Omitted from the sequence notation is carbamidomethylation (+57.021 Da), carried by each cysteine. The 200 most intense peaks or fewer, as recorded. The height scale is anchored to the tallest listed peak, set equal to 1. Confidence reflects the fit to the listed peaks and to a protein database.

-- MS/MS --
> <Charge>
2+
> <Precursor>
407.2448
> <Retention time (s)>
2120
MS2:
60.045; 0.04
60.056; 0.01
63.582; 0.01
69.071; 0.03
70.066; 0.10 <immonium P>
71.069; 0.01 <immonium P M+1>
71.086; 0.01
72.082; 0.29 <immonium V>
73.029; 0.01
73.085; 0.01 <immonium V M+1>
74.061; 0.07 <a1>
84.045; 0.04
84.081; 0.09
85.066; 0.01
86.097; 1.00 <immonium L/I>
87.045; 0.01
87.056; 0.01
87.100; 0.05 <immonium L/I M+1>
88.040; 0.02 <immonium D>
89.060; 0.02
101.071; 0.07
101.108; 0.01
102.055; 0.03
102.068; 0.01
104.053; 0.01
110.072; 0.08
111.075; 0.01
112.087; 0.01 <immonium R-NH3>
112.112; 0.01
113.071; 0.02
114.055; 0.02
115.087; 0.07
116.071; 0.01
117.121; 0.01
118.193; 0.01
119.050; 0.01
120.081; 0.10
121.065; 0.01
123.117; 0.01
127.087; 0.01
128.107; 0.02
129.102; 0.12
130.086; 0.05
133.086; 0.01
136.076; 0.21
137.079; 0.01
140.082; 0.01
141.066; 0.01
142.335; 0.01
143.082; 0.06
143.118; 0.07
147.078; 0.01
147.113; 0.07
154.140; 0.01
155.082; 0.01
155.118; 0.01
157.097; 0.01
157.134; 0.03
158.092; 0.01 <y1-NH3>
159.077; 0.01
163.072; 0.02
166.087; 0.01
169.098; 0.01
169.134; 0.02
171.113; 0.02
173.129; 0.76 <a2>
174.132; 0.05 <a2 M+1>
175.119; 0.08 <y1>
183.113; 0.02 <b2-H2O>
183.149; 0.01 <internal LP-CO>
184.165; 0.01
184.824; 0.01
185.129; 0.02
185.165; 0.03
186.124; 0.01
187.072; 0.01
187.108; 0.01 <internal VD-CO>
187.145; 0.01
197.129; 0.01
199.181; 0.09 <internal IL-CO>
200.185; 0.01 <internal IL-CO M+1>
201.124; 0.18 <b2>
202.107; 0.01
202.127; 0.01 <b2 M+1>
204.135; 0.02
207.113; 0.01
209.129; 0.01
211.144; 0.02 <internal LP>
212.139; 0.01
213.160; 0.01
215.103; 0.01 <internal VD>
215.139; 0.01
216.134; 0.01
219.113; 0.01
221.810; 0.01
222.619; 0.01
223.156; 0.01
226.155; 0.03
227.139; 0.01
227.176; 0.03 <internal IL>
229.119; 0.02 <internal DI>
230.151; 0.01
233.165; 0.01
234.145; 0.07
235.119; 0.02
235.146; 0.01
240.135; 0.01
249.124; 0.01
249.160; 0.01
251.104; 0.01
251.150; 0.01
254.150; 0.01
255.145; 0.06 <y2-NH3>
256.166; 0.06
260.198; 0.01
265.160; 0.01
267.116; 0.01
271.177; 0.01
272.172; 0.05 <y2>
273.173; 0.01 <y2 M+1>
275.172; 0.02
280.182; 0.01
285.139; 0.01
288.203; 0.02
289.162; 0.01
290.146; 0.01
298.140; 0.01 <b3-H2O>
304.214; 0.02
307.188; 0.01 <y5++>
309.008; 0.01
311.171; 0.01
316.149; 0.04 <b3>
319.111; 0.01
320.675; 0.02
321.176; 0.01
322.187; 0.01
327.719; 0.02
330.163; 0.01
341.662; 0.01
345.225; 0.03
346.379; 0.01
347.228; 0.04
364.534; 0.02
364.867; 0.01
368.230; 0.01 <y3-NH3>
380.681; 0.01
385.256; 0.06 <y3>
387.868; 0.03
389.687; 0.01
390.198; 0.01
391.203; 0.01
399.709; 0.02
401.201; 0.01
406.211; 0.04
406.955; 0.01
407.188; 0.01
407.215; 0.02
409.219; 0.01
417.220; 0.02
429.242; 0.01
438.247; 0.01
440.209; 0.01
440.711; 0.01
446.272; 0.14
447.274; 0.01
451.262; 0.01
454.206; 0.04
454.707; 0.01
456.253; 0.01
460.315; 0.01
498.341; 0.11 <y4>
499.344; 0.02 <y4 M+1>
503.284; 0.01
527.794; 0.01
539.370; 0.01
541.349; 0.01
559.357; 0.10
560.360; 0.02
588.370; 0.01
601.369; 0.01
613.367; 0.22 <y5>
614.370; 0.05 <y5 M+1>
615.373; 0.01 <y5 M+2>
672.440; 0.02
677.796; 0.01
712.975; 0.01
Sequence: TVDILPR (confidence 99%)
Molecular formula: C36H64N10O11 | Error: -0.7 ppm | Cleavages seen: 5 of 6 | From protein: Adenylosuccinate synthetase (purA, A0A1K0JQT4) | Position in protein: 369-375

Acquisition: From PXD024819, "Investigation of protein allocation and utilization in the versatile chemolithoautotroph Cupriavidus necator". Derived from Cupriavidus necator H16. Conditions of this sample: strain: H16 (DSM 428); genome: GCA_000009285.2; material: whole cells; setting: chemostat steady state; medium: minimal medium, ammonium limitation (fructose carbon source); dilution rate: 0.25 per hour. The peptides come from proteins digested with trypsin. The measurements used Q Exactive HF as the mass spectrometer and HCD for fragmentation.